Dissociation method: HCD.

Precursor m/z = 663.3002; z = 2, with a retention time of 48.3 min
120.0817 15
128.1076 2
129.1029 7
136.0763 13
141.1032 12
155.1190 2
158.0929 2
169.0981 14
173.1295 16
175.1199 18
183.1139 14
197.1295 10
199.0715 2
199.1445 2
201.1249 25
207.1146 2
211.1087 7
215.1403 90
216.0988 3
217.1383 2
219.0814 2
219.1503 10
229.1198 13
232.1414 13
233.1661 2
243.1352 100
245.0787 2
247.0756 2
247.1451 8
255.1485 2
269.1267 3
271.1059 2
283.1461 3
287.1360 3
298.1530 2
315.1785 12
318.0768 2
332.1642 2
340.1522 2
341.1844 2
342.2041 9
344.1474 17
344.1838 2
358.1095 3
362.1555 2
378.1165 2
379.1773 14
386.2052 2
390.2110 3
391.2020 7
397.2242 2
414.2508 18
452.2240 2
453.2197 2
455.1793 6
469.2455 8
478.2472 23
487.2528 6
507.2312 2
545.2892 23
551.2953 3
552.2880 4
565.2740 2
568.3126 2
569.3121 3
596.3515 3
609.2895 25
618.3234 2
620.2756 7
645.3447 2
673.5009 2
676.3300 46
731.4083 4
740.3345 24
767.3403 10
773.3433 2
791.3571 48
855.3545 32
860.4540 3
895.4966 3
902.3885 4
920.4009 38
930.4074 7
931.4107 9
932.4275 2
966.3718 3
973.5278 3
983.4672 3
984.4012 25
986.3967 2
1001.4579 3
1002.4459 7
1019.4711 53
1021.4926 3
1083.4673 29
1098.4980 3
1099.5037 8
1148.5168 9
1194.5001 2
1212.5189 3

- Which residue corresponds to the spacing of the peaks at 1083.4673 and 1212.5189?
  Observed difference: 129.0516. Matching residue: glutamate (E). Residue mass: 129.0426.

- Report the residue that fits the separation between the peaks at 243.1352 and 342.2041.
  The gap amounts to 99.0689; the matching residue is valine (V) at residue mass 99.0684.

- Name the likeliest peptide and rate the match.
  IEVEDMMVM(ox)GR
How sure: almost certain, 99%

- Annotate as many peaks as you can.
    175.1199 y1
  232.1414 y2
  379.1773 y3
  478.2472 y4
  609.2895 y5
  740.3345 y6
  855.3545 y7
  984.4012 y8
  1083.4673 y9
  1212.5189 y10
  243.1352 b2
  342.2041 b3
  158.0929 y1-NH3
  315.1785 y3-CH4SO
  362.1555 y3-NH3
  414.2508 y4-CH4SO
  545.2892 y5-CH4SO
  676.3300 y6-CH4SO
  791.3571 y7-CH4SO
  920.4009 y8-CH4SO
  1019.4711 y9-CH4SO
  1148.5168 y10-CH4SO
  1194.5001 y10-H2O
  215.1403 a2
  344.1474 int VED
  378.1165 int DMM

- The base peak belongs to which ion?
  Peak m/z 243.1352 -> b2: the first 2 residues (IE), charge 1+.

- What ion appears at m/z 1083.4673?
  m/z 1083.4673 is y9: the last 9 residues (VEDMMVMGR), charge 1+.

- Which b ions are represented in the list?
  b2 and b3.

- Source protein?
  Smoothelin-like protein 2 (SMTNL2, Q2TAL5), residues 429 to 439.